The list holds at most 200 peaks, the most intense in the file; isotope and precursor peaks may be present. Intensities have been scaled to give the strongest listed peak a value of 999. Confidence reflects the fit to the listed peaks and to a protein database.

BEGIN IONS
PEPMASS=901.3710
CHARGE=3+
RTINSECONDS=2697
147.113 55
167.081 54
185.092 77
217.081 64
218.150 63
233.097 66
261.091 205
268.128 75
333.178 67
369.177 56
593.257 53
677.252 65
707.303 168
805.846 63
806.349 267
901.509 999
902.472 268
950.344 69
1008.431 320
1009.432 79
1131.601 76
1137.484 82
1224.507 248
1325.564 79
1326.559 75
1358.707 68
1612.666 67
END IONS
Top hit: METDEASADAAPSTTSESDVNMEDAK (prob. 99%)
Mods: none
Chemical formula: C105H168N28O51S2
Precursor error: +2.1 ppm
Explained intensity: 51%
Cleavages seen: 13 of 25
Precursor neutral mass: 2701.091 Da
Residues the ladder does not order: M1-E2, T3-A6, S7-D9, P12-T14, S18-V20, M22-E23
Fragment assignments:
m/z 147.113: y1
m/z 167.081: int. PS-H2O
m/z 185.092: int. PS
m/z 217.081: int. TD
m/z 218.150: y2
m/z 233.097: a2
m/z 261.091: b2
m/z 333.178: y3
m/z 593.257: y5
m/z 677.252: b6
m/z 707.303: y6
m/z 805.846: y15^2+
m/z 950.344: b9
m/z 1008.431: y9
m/z 1009.432: y9 13C
m/z 1137.484: y10
m/z 1224.507: y11
m/z 1325.564: y12
m/z 1326.559: y12 13C

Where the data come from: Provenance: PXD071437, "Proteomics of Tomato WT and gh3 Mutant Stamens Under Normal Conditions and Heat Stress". The sample under study is from Solanum lycopersicum. Experimental condition: strain: Micro-Tom; material: stamens from 10 mm floral buds. The proteins underwent trypsin digestion. The peptides were measured on Q Exactive.